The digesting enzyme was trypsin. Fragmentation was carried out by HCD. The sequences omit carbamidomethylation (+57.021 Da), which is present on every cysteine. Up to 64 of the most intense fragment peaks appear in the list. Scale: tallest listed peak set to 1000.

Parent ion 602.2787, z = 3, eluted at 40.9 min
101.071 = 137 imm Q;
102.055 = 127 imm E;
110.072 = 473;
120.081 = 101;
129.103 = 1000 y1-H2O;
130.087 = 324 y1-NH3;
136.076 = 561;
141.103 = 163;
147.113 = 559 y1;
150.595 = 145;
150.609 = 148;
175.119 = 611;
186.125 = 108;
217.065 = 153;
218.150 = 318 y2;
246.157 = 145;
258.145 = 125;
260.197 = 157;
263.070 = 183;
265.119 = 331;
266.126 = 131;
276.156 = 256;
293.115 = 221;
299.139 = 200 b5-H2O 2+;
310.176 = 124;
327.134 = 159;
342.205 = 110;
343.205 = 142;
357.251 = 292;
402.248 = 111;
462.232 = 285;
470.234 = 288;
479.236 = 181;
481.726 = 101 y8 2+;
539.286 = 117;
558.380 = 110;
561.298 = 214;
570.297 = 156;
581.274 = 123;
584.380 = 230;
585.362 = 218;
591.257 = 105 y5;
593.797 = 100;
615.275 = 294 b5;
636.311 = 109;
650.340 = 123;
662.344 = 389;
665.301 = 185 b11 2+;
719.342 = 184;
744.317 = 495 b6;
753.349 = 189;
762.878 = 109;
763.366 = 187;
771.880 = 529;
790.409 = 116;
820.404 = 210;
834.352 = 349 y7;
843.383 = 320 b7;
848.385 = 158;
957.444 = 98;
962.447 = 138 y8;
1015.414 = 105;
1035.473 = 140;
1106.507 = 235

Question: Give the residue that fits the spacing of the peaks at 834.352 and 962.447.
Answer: With a residue mass of 128.095, lysine (K) matches the gap of 128.095.

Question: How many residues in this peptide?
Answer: 15 residues.

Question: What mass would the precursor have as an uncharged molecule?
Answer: With 1.00728 as the proton mass, (m/z − 1.00728) × 3 = 1803.814 Da.

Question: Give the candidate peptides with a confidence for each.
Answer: DRVEDEVKDQDEEAK (very high, 99%)

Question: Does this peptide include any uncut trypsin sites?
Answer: Count: 2. Location: after R2 and K8.